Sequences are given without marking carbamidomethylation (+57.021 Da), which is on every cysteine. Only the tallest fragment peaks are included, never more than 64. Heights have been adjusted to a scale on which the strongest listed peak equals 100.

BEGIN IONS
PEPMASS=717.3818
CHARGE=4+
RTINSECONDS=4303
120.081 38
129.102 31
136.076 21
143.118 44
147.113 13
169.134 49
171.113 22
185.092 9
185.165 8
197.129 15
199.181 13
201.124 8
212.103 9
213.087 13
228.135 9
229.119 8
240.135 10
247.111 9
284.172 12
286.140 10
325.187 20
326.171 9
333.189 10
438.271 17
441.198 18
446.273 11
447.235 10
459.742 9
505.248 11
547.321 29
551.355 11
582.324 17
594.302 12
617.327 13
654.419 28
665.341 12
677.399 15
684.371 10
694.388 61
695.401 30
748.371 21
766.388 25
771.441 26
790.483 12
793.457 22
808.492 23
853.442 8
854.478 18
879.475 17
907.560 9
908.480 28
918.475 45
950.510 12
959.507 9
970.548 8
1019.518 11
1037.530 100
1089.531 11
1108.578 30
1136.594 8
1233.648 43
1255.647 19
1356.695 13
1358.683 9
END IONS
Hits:
  EKPNLILVQGDTTTTFASALTAFYHK (confidence 99%)
PTMs: none
Elemental formula: C131H204N32O40
Matched intensity: 34%
Bond coverage: 14 of 25
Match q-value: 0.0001
Protein match: UDP-N-acetylglucosamine 2-epimerase (non-hydrolyzing) (GQ588_14350, A0A857DL98)
Species: Dehalobacter restrictus
Observed mass: 2865.498 Da
Residues whose order the peaks leave open: E1-L5, Q9-T14, A17-S18
Assigned peaks: 147.113 y1, 284.172 y2, 447.235 y3, 594.302 y4, 665.341 y5, 766.388 y6, 879.475 y7, 950.510 y8, 1108.578 y10, 1255.647 y11, 1356.695 y12, 582.324 b5, 808.492 b7, 907.560 b8, 129.102 y1-18, 748.371 y6-18, 240.135 b2-18, 677.399 b6-18, 790.483 b7-18, 325.187 internal PNL, 438.271 internal PNLI, 551.355 internal PNLIL, 120.081 F immonium, 136.076 Y immonium

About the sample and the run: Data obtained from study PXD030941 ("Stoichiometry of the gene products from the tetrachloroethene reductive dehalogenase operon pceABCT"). The sample analysed here came from Dehalobacter restrictus. Digest: trypsin. Run on Orbitrap Exploris 480, fragmented with HCD.